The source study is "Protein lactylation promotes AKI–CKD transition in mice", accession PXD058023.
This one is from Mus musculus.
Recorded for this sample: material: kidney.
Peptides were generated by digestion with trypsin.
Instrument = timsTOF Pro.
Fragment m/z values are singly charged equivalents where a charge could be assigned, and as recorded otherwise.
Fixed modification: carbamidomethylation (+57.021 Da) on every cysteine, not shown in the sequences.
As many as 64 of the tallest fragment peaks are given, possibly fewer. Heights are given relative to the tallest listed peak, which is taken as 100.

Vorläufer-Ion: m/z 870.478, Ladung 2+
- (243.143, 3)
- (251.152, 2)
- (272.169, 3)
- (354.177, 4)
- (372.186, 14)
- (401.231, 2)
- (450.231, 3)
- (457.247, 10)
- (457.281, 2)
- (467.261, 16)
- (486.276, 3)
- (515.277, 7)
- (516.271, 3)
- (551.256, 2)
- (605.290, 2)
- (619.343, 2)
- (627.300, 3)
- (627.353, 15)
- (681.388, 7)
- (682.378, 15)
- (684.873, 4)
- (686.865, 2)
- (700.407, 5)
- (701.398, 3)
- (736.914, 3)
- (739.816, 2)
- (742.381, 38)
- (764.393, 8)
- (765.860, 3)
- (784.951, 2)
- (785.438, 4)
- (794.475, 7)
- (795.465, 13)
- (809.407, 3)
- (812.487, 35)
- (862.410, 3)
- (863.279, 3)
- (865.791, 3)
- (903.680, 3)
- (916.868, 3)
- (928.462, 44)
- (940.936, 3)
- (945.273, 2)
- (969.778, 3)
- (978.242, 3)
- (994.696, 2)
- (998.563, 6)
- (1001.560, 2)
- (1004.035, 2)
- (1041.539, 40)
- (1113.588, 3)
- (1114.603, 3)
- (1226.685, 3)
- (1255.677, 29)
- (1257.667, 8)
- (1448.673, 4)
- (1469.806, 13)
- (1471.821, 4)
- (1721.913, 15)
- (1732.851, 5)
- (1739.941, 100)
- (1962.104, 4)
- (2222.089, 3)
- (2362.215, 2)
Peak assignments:
y2 272.169
y4 457.247
y6 627.353
y7 742.381
y8 928.462
y9 1041.539
y10 1255.677
y11^2 684.873
y12 1469.806
y13^2 784.951
b4 372.186
b7 812.487
b8 998.563
b9 1113.588
b10 1226.685
y10-18^2 619.343
b4-18 354.177
b5-18 467.261
b6-18 681.388
b6-17 682.378
b7-18 794.475
b7-17 795.465
a3 243.143
p 1739.941
Proposed peptide: GNVTIK[hydroxyisobutyryl]LWDIGGQPR
Conf.: about even, 45%
Other contenders: GNVTIK[hydroxyisobutyryl]IWDIGGQPR (about even, 45%)
I/L variants: identical fragment masses.
Observed mass: 1738.941 Da